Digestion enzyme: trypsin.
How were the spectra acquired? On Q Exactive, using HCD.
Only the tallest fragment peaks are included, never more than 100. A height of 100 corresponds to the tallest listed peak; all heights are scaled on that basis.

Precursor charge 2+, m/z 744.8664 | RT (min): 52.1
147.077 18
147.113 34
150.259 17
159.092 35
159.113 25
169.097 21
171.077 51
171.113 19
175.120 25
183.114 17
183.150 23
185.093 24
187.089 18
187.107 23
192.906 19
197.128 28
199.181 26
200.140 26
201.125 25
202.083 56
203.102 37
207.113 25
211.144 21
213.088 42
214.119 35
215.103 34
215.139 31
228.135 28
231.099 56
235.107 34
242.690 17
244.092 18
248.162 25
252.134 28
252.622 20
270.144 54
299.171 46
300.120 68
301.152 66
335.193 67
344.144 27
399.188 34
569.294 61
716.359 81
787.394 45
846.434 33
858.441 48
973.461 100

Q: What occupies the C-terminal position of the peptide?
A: Lysine (K).

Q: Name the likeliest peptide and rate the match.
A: VSTEVDAAFSFSTK
Conf.: confident, 99%

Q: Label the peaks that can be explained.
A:
147.113	y1
248.162	y2
335.193	y3
569.294	y5
716.359	y6
787.394	y7
858.441	y8
973.461	y9
187.107	b2
169.097	b2-H2O
270.144	b3-H2O
399.188	b4-H2O
159.113	a2
344.144	internal-EVD

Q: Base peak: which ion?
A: m/z 973.461 corresponds to y9, i.e. the last 9 residues (DAAFSFSTK), charge 1+.

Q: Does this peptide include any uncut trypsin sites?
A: None were missed.

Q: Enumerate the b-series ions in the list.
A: b2.

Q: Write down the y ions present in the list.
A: y1, y2, y3, y5, y6, y7, y8 and y9.